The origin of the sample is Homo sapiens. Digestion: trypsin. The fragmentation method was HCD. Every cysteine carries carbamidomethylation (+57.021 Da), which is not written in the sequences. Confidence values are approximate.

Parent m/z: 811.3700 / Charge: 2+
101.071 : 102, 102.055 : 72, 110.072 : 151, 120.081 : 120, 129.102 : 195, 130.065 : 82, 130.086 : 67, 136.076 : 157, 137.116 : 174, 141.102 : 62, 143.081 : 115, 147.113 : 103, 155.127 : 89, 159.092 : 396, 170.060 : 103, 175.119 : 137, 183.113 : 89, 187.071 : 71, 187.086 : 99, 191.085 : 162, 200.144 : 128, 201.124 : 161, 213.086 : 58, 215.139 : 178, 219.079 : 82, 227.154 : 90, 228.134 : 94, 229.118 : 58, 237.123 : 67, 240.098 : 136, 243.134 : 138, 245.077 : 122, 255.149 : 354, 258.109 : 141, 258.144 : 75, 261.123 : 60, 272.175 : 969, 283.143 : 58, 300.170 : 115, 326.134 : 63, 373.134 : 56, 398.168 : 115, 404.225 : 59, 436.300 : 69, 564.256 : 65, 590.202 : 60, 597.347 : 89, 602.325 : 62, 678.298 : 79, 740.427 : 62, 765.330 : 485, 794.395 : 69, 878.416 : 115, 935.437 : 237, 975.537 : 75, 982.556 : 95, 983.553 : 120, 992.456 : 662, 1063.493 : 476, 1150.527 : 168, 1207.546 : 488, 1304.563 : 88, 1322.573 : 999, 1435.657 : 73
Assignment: WIDGSAGGISNCTQR
Estimated confidence: 0.99
Modifications: only the fixed ones | Elemental formula: C66H104N22O24S | Precursor mass error: -3.7 ppm | Matched intensity: 59% | Backbone bonds with an ion: 13 of 14 | Species: Homo sapiens | Neutral mass: 1620.725 Da | Stretches of unproven order: T13-Q14
Peak identities:
- 101.07: imm(Q)
- 159.09: imm(W)
- 175.12: y1
- 183.11: IS-H2O internal
- 201.12: IS internal
- 228.13: GGI internal
- 229.12: ID internal
- 258.14: GIS internal
- 272.18: a2
- 300.17: b2
- 404.23: y3
- 564.26: y4
- 678.30: y5
- 765.33: y6
- 878.42: y7
- 935.44: y8
- 992.46: y9
- 1063.49: y10
- 1150.53: y11
- 1207.55: y12
- 1304.56: y13-H2O
- 1322.57: y13
- 1435.66: y14